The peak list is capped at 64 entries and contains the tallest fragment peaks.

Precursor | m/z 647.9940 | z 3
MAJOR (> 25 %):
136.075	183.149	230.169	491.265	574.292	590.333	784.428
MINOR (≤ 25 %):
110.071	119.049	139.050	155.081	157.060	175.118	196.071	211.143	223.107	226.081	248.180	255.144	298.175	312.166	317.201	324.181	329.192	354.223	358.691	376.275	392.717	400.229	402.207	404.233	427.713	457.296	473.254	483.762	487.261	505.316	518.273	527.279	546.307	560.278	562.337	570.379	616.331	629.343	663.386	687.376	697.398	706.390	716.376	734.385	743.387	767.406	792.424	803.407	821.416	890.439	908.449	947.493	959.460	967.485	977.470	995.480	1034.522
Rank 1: (+229.16)-SSSVGSSSSYPISSAGPR
Confidence: 99%
Alternatives: none close
PTMs: a TMT 6/10/11-plex tag on the N-terminus | Chemical formula: C78[13C]4H133N22[15N]O31 | Calculated mass: 1940.9642 Da | Error: -2.1 ppm | Protein match: Plectin (Plec, Q9QXS1) | Location: 4391-4408
Identified fragments: 136.075: imm. Y; 155.081: internal-GP; 175.118: y1; 183.149: internal-PI-CO; 211.143: internal-PI; 230.169: tag ion; 255.144: y2-NH3; 298.175: internal-PIS; 312.166: y3-NH3; 317.201: b1; 329.192: y3; 392.717: y8++; 400.229: y4; 404.233: b2; 473.254: b3-H2O; 487.261: y5; 491.265: b3; 562.337: a4; 574.292: y6; 590.333: b4; 629.343: b5-H2O; 687.376: y7; 706.390: a6; 716.376: b6-H2O; 734.385: b6; 767.406: y8-NH3; 784.428: y8; 803.407: b7-H2O; 821.416: b7; 890.439: b8-H2O; 908.449: b8; 947.493: y9; 967.485: a9; 977.470: b9-H2O; 995.480: b9; 1034.522: y10

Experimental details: Organism(s): Mus musculus. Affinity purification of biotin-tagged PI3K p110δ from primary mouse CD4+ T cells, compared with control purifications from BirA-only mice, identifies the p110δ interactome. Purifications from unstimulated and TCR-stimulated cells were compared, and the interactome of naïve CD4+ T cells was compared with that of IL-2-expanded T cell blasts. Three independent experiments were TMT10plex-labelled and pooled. The sample: material: CD4+ T cell blasts; extract: streptavidin affinity purification; mixed: p110δ-AviTag vs control pull-down, unstimulated vs TCR-stimulated. Digest: trypsin. The peptide ions were fragmented by HCD; the mass spectrometer was Q Exactive Plus.